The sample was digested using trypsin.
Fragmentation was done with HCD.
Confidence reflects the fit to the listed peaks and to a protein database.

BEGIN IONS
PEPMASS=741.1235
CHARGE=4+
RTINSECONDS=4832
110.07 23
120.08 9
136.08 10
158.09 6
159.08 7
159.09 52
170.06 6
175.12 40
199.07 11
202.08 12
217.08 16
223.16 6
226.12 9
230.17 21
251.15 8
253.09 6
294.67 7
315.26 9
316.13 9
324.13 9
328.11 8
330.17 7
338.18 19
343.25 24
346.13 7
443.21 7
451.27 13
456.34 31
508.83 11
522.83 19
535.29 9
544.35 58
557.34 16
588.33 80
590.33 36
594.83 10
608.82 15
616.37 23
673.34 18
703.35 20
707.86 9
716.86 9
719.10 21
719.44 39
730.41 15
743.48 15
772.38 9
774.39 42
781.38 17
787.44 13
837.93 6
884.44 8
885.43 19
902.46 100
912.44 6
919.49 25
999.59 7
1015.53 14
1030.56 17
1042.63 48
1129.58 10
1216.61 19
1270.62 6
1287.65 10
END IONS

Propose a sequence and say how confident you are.
1. LLC(+57.02)NGDK(+229.16)WESEIASNLQADHLYR (very strong)

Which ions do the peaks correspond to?
  110.07 Imm-H
  136.08 Imm-Y
  158.09 y1-NH3+
  159.08 internal AS
  159.09 Imm-W
  175.12 y1+
  199.07 internal ES-H2O
  202.08 internal SN
  217.08 internal ES
  223.16 internal HL-CO
  230.17 whole tag
  251.15 internal HL
  253.09 internal DH
  294.67 y4++
  316.13 internal WE
  324.13 internal ADH
  328.11 internal ESE-H2O
  330.17 internal SEI
  338.18 y2+
  346.13 internal ESE
  443.21 y7-NH3++
  451.27 y3+
  544.35 internal K(+229.16)W
  588.33 y4+
  608.82 b8++
  673.34 b9++
  703.35 y5+
  707.86 b10-H2O++
  716.86 b10++
  772.38 b11-H2O++
  774.39 y6+
  781.38 b11++
  837.93 b12++
  884.44 y7-H2O+
  885.43 y7-NH3+
  912.44 y21+++
  1015.53 y8+
  1030.56 b7+
  1129.58 y9+
  1270.62 y11-NH3+
  1287.65 y11+

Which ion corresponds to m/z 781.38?
Ion: b11++. m/z: 781.38. Corresponds to the first 11 residues (LLCNGDKWESE), charge 2+.